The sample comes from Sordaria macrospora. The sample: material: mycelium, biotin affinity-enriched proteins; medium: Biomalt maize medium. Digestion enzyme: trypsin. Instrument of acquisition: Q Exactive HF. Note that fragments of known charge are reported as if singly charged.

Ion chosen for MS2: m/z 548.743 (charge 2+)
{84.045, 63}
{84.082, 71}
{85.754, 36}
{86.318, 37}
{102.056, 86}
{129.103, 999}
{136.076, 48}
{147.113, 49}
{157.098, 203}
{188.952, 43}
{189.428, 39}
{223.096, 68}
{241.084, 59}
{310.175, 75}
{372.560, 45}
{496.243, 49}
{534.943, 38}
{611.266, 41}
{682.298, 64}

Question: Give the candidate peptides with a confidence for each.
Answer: GVEEADGEYK [99%]

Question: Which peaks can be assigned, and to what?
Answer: y1 = 147.113; y2 = 310.175; y4 = 496.243; y5 = 611.266; y6 = 682.298; b2 = 157.098; a2 = 129.103; Imm-E-H2O = 84.045; Imm-K-NH3 = 84.082; Imm-E = 102.056; Imm-Y = 136.076